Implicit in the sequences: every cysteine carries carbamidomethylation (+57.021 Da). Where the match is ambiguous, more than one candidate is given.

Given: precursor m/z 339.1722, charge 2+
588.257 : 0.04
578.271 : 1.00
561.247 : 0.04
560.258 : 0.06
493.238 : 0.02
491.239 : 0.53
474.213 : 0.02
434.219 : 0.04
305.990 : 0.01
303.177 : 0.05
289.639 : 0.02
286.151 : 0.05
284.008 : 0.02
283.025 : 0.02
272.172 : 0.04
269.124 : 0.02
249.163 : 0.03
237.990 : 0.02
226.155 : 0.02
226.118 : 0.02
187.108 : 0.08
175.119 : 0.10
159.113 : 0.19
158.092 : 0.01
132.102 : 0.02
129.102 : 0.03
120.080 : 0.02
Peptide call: VSGMQR [99%]
Modifications: none; Elemental formula: C26H48N10O9S; Share of listed intensity explained: 88%; Bond coverage: 5 of 5; Protein match: Growth arrest and DNA damage-inducible protein GADD45 beta (GADD45B, O75293); Residues: 92-97; Organism: Homo sapiens; Measured neutral mass: 676.330 Da; Stretches of unproven order: none
Peak assignments: y1 175.119, y2 303.177, y3 434.219, y4 491.239, y5 578.271, y5++ 289.639, b2 187.108, y1-NH3 158.092, y2-NH3 286.151, y4-NH3 474.213, y5-H2O 560.258, y5-NH3 561.247, b3-H2O 226.118, a2 159.113

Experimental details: organism=Homo sapiens. The protease here was trypsin. Method used for fragmentation: HCD.